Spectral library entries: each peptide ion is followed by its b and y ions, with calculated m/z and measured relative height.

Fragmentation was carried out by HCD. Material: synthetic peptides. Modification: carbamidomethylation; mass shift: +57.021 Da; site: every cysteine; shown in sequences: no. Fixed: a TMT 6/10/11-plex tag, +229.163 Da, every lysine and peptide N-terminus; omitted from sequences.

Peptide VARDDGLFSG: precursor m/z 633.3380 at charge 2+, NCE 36
163.0713 / 20 "y2"
310.1397 / 9 "y3"
329.2386 / 14 "b1"
393.7190 / 100 "b5++"
400.2757 / 6 "b2"
422.2297 / 17 "b6++"
478.7718 / 22 "b7++"
552.3060 / 34 "b8++"
556.3768 / 3 "b3"
595.8220 / 17 "b9++"
671.4038 / 5 "b4"
786.4307 / 4 "b5"
843.4522 / 4 "b6"
866.4003 / 2 "y8"
937.4374 / 13 "y9"
956.5363 / 8 "b7"
1103.6046 / 2 "b8"

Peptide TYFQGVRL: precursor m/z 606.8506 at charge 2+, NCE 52
132.1019 / 4 "y1"
288.2030 / 12 "y2"
331.2179 / 100 "b1"
387.2714 / 2 "y3"
444.2929 / 6 "y4"
494.2812 / 98 "b2"
572.3515 / 3 "y5"
641.3496 / 37 "b3"
719.4199 / 2 "y6"
769.4082 / 21 "b4"
826.4297 / 7 "b5"
882.4832 / 2 "y7"

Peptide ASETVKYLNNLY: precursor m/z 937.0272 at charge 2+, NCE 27
295.1652 / 1 "y2"
301.2073 / 9 "b1"
388.2393 / 3 "b2"
517.2819 / 8 "b3"
523.2511 / 1 "y4"
537.8316 / 10 "b6++"
618.3297 / 8 "b4"
619.3633 / 16 "b7++"
675.9053 / 26 "b8++"
717.3980 / 8 "b5"
732.9268 / 27 "b9++"
789.9482 / 82 "b10++"
799.3985 / 2 "y6"
846.4902 / 100 "b11++"
1074.6559 / 8 "b6"
1156.6564 / 10 "y7"
1237.7192 / 6 "b7"
1255.7247 / 4 "y8"
1350.8033 / 5 "b8"
1356.7725 / 6 "y9"
1464.8462 / 3 "b9"
1485.8151 / 2 "y10"
1572.8470 / 7 "y11"

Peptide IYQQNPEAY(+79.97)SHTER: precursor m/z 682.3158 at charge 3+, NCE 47
175.1190 / 31 "y1"
271.6377 / 2 "y4++"
304.1616 / 8 "y2"
343.2543 / 100 "b1"
405.2092 / 12 "y3"
506.3176 / 71 "b2"
542.2681 / 8 "y4"
629.3002 / 9 "y5"
634.3762 / 42 "b3"
762.4348 / 11 "b4"
872.3298 / 4 "y6"
876.4777 / 6 "b5"
943.3669 / 8 "y7"
1169.4623 / 2 "y9"

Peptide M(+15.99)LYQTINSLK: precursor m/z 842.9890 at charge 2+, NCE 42
376.2757 / 100 "y1"
377.2056 / 41 "b1"
489.3598 / 35 "y2"
490.2897 / 11 "b2"
576.3918 / 39 "y3"
653.3530 / 7 "b3"
690.4348 / 53 "y4"
781.4116 / 6 "b4"
803.5188 / 26 "y5"
882.4592 / 3 "b5"
904.5665 / 24 "y6"
1032.6251 / 11 "y7"
1195.6884 / 10 "y8"
1308.7725 / 5 "y9"